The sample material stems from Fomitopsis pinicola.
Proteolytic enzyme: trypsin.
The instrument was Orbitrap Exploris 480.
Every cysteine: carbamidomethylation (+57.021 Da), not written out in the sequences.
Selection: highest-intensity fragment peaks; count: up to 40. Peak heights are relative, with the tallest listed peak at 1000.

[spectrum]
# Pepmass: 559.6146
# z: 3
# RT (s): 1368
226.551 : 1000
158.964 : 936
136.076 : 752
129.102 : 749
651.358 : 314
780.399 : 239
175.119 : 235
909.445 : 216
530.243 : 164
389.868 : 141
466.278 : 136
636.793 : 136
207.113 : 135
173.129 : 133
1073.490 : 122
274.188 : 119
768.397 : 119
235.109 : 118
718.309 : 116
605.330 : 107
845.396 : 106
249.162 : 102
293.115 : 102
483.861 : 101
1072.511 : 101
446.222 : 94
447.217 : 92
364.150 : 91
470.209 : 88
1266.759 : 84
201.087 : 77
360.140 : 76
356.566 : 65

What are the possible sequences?
KLYAEYEENAYKR - secure

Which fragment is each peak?
Y immonium 136.08
y1 175.12
internal YAE 364.15
y7-18(2+) 446.22
y3 466.28
b5 605.33
y10(2+) 636.79
y5 651.36
b6 768.40
y6 780.40
y7 909.45
y8 1072.51

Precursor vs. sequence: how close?
The error is +0.8 ppm relative to the theoretical m/z of 559.6141.

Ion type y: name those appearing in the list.
y1, y3, y5, y6, y7, y8 and y10.